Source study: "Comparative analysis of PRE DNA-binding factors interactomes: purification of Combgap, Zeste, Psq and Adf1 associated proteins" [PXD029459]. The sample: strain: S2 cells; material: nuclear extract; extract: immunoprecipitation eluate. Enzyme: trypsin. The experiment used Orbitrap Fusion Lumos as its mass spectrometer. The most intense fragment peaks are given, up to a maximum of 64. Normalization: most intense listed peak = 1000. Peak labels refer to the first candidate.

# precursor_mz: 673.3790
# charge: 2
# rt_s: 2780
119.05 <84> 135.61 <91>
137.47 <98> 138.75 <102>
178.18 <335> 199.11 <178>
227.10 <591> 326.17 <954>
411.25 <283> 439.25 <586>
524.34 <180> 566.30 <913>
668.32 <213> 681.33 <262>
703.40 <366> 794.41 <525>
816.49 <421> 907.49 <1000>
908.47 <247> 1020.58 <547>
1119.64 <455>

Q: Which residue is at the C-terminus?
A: Lysine (K)

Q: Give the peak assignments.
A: 566.30 -> y5, 681.33 -> y6, 794.41 -> y7, 907.49 -> y8, 1020.58 -> y9, 1119.64 -> y10, 227.10 -> b2, 326.17 -> b3, 439.25 -> b4, 199.11 -> a2, 411.25 -> a4

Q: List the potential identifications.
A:
* PEVIIIDPANHK	secure

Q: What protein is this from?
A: Filamin-A (cher, Q9VEN1), residues 389 to 400.